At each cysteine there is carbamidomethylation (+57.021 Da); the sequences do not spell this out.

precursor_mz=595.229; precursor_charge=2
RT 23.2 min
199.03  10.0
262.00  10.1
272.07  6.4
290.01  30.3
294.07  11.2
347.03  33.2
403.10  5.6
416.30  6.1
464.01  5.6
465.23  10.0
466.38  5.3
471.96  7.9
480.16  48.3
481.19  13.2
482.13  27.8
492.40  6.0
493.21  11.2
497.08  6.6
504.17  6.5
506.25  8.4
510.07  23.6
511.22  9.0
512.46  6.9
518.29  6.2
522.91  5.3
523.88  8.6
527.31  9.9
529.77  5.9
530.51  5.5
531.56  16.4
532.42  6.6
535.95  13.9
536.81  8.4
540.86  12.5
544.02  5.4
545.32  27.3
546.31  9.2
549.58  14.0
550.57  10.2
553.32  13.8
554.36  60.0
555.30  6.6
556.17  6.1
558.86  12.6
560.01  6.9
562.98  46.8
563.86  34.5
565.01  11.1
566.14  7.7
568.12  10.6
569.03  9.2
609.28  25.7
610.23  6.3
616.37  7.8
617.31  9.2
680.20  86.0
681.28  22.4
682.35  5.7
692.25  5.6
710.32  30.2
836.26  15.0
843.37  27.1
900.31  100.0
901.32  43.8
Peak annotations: 262.00 = a2, 272.07 = b2-H2O, 290.01 = b2, 294.07 = y2, 347.03 = b3, 480.16 = y4, 481.19 = y4 isotope, 482.13 = a4, 510.07 = b4, 511.22 = b4 isotope, 609.28 = y5, 610.23 = y5 isotope, 680.20 = y6, 681.28 = y6 isotope, 692.25 = b6-H2O, 710.32 = b6, 843.37 = y7, 900.31 = y8, 901.32 = y8 isotope
Likeliest peptide: CEGYAEGEM[Oxidation]K
P(correct): 0.99
PTMs: oxidation on M9 | Molecular formula: C47H72N12O20S2 | Calculated monoisotopic mass: 1188.4427 Da | Share of listed intensity explained: 52% | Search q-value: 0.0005 | Protein: Small ribosomal subunit protein uS3 (rpsC, Q601K8) | Protein's organism: Mesomycoplasma hyopneumoniae

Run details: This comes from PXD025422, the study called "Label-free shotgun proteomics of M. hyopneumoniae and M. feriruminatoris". The study's record names Mesomycoplasma hyopneumoniae 232 and Mycoplasma feriruminatoris. Sample details: strain: 232; material: cells; medium: Hayflick medium without glucose with 0.5% sodium pyruvate; time: 48 h growth. The sample was digested using trypsin. Instrument and fragmentation method: LTQ Orbitrap Velos, CID. Expect fragment mass errors of up to 0.5 m/z.